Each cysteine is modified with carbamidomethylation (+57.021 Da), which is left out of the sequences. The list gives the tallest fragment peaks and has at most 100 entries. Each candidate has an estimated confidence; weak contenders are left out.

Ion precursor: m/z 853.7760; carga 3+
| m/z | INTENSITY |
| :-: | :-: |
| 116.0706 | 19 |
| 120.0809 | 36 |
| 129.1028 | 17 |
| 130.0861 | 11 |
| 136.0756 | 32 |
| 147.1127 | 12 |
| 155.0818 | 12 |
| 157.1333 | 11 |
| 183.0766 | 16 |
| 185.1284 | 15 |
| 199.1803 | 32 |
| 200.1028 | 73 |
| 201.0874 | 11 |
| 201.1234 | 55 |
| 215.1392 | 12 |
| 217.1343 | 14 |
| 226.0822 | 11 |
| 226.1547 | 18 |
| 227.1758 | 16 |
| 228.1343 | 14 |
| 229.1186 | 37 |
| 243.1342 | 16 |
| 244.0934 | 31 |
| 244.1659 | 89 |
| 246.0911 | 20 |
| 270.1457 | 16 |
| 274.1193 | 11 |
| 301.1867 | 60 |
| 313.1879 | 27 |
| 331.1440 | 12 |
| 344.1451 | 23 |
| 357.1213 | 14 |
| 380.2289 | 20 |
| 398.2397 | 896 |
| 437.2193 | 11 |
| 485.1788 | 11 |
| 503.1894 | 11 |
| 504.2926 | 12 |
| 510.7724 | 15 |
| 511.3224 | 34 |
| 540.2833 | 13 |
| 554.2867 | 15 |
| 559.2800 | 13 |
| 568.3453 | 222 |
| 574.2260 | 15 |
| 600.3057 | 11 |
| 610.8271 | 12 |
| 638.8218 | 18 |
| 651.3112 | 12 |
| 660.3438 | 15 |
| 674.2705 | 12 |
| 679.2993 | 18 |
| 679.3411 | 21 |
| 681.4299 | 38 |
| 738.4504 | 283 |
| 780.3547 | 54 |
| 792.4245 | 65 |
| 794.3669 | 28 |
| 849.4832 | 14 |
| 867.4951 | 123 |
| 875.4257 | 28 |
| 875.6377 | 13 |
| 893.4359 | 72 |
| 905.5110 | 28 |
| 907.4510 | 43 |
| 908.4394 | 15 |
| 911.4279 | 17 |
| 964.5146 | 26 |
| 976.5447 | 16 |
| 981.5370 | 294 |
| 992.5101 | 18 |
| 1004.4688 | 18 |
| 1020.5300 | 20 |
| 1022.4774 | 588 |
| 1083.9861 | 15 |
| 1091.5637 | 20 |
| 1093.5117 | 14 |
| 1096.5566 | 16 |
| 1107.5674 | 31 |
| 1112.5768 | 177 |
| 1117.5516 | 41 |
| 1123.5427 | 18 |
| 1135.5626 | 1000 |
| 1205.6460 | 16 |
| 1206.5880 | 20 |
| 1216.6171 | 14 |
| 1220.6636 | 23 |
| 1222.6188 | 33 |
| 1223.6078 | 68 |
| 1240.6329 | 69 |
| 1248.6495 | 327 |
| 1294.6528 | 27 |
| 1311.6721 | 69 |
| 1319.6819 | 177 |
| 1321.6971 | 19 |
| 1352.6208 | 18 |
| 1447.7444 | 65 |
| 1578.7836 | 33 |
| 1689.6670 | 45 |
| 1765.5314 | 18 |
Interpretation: DLDPTHTLELIAQMNEGLGIPGPK
Assignment confidence: 99%
Mods: none
Share of listed intensity explained: 87%
Bond coverage: 20 of 23
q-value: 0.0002
Termini: one end was not made by the enzyme
Stretches of unproven order: D1-L2, P4-H6
Assignments:
- 129.10: y1-H2O
- 130.09: y1-NH3
- 147.11: y1
- 155.08: internal PG
- 157.13: internal IA-CO
- 185.13: internal IA
- 199.18: internal LI-CO
- 200.10: internal AQ
- 201.12: a2
- 215.14: internal TL
- 226.08: internal NE-H2O
- 226.15: y2-H2O
- 227.18: internal LI
- 228.13: internal GLG
- 229.12: b2
- 243.13: internal LE
- 244.09: internal NE
- 244.17: y2
- 246.09: internal MN
- 301.19: y3
- 313.19: internal IAQ
- 331.14: internal AQM
- 344.15: b3
- 380.23: y4-H2O
- 398.24: y4
- 503.19: internal QMNE
- 511.32: y5
- 559.28: b10-H2O++
- 568.35: y6
- 651.31: a6
- 660.34: b12++
- 679.30: b6
- 679.34: internal PTHTLE
- 681.43: y7
- 738.45: y8
- 780.35: b7
- 849.48: y9-H2O
- 867.50: y9
- 875.43: b8-H2O
- 893.44: b8
- 964.51: y10-NH3
- 981.54: y10
- 1004.47: b9-H2O
- 1022.48: b9
- 1107.57: a10
- 1112.58: y11
- 1117.55: b10-H2O
- 1135.56: b10
- 1222.62: y12-H2O
- 1223.61: y12-NH3
- 1240.63: y12
- 1248.65: b11
- 1294.65: y13-NH3
- 1311.67: y13
- 1319.68: b12
- 1447.74: b13
- 1578.78: b14

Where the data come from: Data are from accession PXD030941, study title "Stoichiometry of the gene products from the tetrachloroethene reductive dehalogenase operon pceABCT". The protease used was trypsin. Instrument used: Orbitrap Exploris 480.